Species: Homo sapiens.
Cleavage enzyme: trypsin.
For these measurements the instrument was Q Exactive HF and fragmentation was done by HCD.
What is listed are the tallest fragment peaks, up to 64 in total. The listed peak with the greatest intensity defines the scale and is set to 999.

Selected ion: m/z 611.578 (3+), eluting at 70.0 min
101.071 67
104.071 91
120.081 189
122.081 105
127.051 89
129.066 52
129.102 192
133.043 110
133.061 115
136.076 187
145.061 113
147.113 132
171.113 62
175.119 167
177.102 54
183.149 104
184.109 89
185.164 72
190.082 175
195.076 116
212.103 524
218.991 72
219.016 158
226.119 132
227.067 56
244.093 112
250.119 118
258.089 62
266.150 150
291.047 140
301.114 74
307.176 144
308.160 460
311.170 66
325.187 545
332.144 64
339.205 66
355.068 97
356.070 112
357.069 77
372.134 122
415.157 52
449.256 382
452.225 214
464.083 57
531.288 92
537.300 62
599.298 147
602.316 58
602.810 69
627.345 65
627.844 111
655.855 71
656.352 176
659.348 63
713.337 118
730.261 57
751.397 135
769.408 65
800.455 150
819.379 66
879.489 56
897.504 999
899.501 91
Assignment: C(cam)PNPTC(cam)ENM(ox)NFSW(kyn)R (tentative, 40%); something unlisted (tentative, 60%)
Neutral mass: 1831.712 Da
Identified fragments:
175.119: y1
452.225: y3
599.298: y4
713.337: y5
258.089: b2
372.134: b3
730.261: b6
133.043: a1
120.081: immonium F